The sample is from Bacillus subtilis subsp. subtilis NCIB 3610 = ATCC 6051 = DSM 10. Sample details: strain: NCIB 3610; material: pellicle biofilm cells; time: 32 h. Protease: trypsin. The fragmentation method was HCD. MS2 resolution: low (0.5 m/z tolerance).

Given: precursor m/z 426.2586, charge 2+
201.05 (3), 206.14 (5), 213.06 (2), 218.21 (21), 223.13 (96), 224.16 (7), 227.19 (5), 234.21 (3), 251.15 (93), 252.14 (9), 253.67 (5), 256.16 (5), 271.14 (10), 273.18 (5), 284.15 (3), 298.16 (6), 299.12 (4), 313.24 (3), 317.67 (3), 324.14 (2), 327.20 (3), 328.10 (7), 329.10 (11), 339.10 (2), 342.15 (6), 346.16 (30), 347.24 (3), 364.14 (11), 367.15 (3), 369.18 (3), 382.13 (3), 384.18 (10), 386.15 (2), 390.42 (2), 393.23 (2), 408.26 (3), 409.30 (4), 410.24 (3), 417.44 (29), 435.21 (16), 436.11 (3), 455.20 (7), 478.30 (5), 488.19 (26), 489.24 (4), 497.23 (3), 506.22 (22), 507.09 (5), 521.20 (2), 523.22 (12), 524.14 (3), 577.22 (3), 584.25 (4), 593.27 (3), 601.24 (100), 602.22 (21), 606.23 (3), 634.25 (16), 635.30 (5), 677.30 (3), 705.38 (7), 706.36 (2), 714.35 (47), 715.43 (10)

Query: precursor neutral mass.
The expression (m/z − 1.00728) × 2 evaluates to 850.503 Da.

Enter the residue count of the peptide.
It has 8 residues.

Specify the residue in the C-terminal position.
That is lysine (K).

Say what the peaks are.
- y3 +QAK, 346.16
- y5 +AA, 488.19
- y6 +L, 601.24
- y7 +L, 714.35
- b2 +HL, 251.15
- b3 +L, 364.14
- b4 +A, 435.21
- b5 +A, 506.22
- b6 +Q, 634.25
- b7 +A, 705.38
- y2-NH3, 201.05
- y3-H2O, 328.10
- y3-NH3, 329.10
- y6-NH3, 584.25
- a2, 223.13
- y2 or b4++, 218.21
- precursor-H2O++, 417.44
- b4 isotope, 436.11
- y5 isotope, 489.24
- b5 isotope, 507.09
- y6 isotope, 602.22
- b6 isotope, 635.30
- b7 isotope, 706.36
- y7 isotope, 715.43

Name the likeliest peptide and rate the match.
HLLAAQAK, very strong, 99%

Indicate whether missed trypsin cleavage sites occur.
No missed sites.

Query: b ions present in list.
b2, b3, b4, b5, b6 and b7.

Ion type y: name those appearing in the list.
y3, y5, y6 and y7.

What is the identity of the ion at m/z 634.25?
m/z: 634.25 | Ion: b6 | Description: the first 6 residues (HLLAAQ), charge 1+